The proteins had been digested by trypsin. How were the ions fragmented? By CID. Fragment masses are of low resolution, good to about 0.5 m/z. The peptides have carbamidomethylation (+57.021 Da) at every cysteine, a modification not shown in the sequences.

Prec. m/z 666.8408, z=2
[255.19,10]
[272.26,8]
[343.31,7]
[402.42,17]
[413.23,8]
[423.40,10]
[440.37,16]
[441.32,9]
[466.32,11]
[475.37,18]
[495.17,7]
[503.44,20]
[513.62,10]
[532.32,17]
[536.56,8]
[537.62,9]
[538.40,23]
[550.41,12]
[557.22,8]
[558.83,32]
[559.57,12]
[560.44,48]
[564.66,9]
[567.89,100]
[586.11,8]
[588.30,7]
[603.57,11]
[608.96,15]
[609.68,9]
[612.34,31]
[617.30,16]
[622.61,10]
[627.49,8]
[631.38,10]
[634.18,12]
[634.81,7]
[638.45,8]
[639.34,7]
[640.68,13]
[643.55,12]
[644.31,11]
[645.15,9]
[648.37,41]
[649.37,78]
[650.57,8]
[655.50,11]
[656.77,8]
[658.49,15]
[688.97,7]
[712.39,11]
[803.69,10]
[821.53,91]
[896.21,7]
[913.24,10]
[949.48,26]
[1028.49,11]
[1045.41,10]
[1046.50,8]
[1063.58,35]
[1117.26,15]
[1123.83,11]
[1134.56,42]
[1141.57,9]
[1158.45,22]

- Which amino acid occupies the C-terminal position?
  R (arginine).

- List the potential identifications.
  VVANQCTGTNIR [very high]

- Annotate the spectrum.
  402.42 = y3, 475.37 = y8 2+, 495.17 = b5-NH3, 503.44 = y4, 532.32 = y9 2+, 560.44 = y5, 567.89 = y10 2+, 617.30 = y11 2+, 821.53 = y7, 949.48 = y8, 1028.49 = b10-NH3, 1063.58 = y9, 1134.56 = y10, 1141.57 = b11-NH3